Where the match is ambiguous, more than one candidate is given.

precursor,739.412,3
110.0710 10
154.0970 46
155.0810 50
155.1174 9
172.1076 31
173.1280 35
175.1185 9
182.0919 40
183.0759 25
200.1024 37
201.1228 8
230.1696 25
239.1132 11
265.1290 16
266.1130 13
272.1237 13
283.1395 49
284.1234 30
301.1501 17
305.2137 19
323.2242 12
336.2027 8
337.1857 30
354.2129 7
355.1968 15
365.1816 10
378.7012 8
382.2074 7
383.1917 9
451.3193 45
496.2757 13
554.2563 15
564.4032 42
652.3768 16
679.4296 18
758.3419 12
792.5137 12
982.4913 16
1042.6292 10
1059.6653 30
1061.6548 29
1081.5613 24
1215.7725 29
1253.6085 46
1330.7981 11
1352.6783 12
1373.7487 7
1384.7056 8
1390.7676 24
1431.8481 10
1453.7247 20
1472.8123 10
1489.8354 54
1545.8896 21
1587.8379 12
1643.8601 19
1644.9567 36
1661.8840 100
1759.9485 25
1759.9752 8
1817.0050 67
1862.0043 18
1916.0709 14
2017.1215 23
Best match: QATVGDVNTDRPGLLDLK[TMTpro]
Probability correct: 99%
Could also be: none close
Chemical formula: C89[13C]7H163N25[15N]2O32 | Intensity explained: 53% | From protein: Acyl-CoA-binding protein (Dbi, P31786) | Protein's organism: Mus musculus | Measured neutral mass: 2215.214 Da | Order not fixed by the main ion series: Q1-A2, P12-L14
Labelled peaks:
110.0710 10 "unknown"
154.0970 46 "unknown"
155.0810 50 "PG internal"
155.1174 9 "unknown"
172.1076 31 "a(2)"
173.1280 35 "TV-28 internal"
175.1185 9 "unknown"
182.0919 40 "b(2)-18"
183.0759 25 "b(2)-17"
200.1024 37 "b(2)"
201.1228 8 "TV internal"
230.1696 25 "unknown"
239.1132 11 "unknown"
265.1290 16 "unknown"
266.1130 13 "unknown"
272.1237 13 "VGD internal"
283.1395 49 "b(3)-18"
284.1234 30 "b(3)-17"
301.1501 17 "b(3)"
305.2137 19 "intact tag"
323.2242 12 "unknown"
336.2027 8 "unknown"
337.1857 30 "unknown"
354.2129 7 "unknown"
355.1968 15 "unknown"
365.1816 10 "unknown"
378.7012 8 "unknown"
382.2074 7 "b(4)-18"
383.1917 9 "b(4)-17"
451.3193 45 "y(1)"
496.2757 13 "PGLLD internal"
554.2563 15 "b(6)-18"
564.4032 42 "y(2)"
652.3768 16 "unknown"
679.4296 18 "y(3)"
758.3419 12 "unknown"
792.5137 12 "y(4)"
982.4913 16 "unknown"
1042.6292 10 "unknown"
1059.6653 30 "y(7)"
1061.6548 29 "unknown"
1081.5613 24 "unknown"
1215.7725 29 "y(8)"
1253.6085 46 "unknown"
1330.7981 11 "y(9)"
1352.6783 12 "unknown"
1373.7487 7 "unknown"
1384.7056 8 "unknown"
1390.7676 24 "unknown"
1431.8481 10 "y(10)"
1453.7247 20 "unknown"
1472.8123 10 "unknown"
1489.8354 54 "unknown"
1545.8896 21 "y(11)"
1587.8379 12 "unknown"
1643.8601 19 "unknown"
1644.9567 36 "y(12)"
1661.8840 100 "unknown"
1759.9485 25 "unknown"
1759.9752 8 "y(13)"
1817.0050 67 "y(14)"
1862.0043 18 "unknown"
1916.0709 14 "y(15)"
2017.1215 23 "y(16)"

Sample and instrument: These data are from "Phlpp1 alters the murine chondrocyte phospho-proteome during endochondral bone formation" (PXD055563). Sample organism: Mus musculus. Conditions of this sample: material: chondrocytes; extract: total protein (unenriched); fraction: 09. Peptides were produced with trypsin as the protease. Acquisition was done on Orbitrap Fusion Lumos.